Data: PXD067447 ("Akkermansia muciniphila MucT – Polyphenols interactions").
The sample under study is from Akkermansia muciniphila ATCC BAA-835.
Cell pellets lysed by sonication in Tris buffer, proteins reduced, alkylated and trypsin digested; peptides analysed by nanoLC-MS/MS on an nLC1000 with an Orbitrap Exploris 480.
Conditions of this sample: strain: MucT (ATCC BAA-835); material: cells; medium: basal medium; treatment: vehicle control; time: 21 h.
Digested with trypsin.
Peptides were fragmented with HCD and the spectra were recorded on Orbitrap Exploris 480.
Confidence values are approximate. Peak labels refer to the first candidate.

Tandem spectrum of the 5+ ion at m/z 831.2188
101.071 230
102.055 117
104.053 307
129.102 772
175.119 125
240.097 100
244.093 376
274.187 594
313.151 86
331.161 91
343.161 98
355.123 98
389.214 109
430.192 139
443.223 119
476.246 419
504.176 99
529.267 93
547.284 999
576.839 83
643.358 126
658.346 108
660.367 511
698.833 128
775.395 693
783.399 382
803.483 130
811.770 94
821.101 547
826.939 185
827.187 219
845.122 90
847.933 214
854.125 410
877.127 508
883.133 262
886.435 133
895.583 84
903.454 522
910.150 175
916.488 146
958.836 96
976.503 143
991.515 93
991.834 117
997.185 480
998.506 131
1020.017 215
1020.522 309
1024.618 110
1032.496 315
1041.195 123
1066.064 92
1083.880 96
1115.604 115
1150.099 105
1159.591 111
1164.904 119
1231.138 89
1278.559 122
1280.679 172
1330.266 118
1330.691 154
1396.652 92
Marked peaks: [(101.071, "imm. Q"), (102.055, "imm. E"), (104.053, "imm. M"), (175.119, "y1"), (244.093, "internal QD"), (274.187, "y2"), (313.151, "b3-18"), (331.161, "b3"), (343.161, "internal VQD"), (389.214, "y3"), (430.192, "internal SVQD"), (443.223, "y8-18(2+)"), (476.246, "y4"), (504.176, "internal QDME"), (547.284, "y5"), (660.367, "y6"), (775.395, "y7"), (783.399, "b21(3+)"), (821.101, "b22(3+)"), (854.125, "b23(3+)"), (883.133, "b24(3+)"), (886.435, "y8-17"), (903.454, "y8"), (958.836, "b26(3+)"), (991.515, "b18-18(2+)"), (997.185, "b27(3+)"), (1020.522, "b19-17(2+)"), (1032.496, "y9"), (1083.880, "b29(3+)"), (1164.904, "b31(3+)"), (1231.138, "b22(2+)"), (1278.559, "y11"), (1280.679, "b23(2+)")]
Rank 1: SDKPGSIITEDLKLHDHLGYQLVSVQDMEQDIASDVR - 0.90
PTMs: none; Chemical formula: C178H287N49O63S; Calculated mass: 4151.0481 Da; Bond coverage: 16 of 36; Protein: ATP-grasp domain-containing protein (Amuc_0730, B2UQ32); Protein's organism: Akkermansia muciniphila; Observed mass: 4151.058 Da; Stretches of unproven order: S1-K3, P4-Q21, V25-Q26